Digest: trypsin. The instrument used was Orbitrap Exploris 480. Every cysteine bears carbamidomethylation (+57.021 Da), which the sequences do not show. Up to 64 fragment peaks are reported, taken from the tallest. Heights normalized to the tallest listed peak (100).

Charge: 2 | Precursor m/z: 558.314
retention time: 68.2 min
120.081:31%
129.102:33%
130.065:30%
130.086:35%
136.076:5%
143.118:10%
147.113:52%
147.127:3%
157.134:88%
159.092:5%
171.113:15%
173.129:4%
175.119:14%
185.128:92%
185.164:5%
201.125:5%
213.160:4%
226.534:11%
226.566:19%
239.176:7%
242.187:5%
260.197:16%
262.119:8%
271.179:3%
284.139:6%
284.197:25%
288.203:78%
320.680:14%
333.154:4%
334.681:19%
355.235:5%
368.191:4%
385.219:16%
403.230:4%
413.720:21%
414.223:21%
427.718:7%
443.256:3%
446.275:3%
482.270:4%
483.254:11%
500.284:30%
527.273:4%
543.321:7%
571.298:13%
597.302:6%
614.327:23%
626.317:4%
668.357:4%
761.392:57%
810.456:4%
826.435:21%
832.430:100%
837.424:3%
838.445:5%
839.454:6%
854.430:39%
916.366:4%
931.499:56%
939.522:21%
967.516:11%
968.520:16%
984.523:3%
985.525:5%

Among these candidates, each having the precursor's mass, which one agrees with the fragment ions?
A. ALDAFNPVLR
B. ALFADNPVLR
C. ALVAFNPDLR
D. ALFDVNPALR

C, that is, ALVAFNPDLR. Looking at matched b and y ions, we get 4 for A, 5 for B, 11 for C and 4 for D.

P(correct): 0.99
Explained peaks:
175.12	y1
288.20	y2
403.23	y3
500.28	y4
614.33	y5
761.39	y6
832.43	y7
931.50	y8
185.13	b2
284.20	b3
355.24	b4
271.18	y2-NH3
385.22	y3-H2O
482.27	y4-H2O
483.25	y4-NH3
597.30	y5-NH3
157.13	a2
143.12	int. VA-CO
171.11	int. VA
185.16	int. LV-CO
213.16	int. LV
262.12	int. FN
333.15	int. AFN
120.08	F immonium